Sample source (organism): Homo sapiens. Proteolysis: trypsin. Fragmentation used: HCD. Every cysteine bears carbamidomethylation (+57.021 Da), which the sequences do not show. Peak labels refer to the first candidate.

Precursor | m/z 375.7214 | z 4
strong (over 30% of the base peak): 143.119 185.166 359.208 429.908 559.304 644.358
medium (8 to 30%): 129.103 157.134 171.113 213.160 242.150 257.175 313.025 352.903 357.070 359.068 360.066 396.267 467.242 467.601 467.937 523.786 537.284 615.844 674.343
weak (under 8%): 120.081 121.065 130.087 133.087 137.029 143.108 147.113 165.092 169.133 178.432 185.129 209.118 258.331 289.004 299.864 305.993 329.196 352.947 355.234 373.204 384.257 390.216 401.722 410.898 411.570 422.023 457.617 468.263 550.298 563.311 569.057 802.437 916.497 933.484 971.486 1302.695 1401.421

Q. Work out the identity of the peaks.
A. 147.11: y1, 390.22: y3, 537.28: y4, 674.34: y5, 802.44: y6, 401.72: y6^2, 933.48: y7, 467.24: y7^2, 523.79: y8^2, 559.30: y9^2, 373.20: y9^3, 615.84: y10^2, 410.90: y10^3, 644.36: y11^2, 429.91: y11^3, 467.60: y12^3, 213.16: b2, 129.10: y1-H2O, 130.09: y1-NH3, 185.17: a2, 143.12: internal IG-CO, 157.13: internal IA-CO, 171.11: internal IG, 185.13: internal IA, 242.15: internal GIA, 355.23: internal IGIA, 120.08: Imm-F, 467.94: y12^3 13C

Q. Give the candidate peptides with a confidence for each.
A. VIGIAIMKHFGWK
Match confidence: confident

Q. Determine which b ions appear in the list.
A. b2.

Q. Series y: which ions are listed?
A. y1, y3, y4, y5, y6, y7, y8, y9, y10, y11 and y12.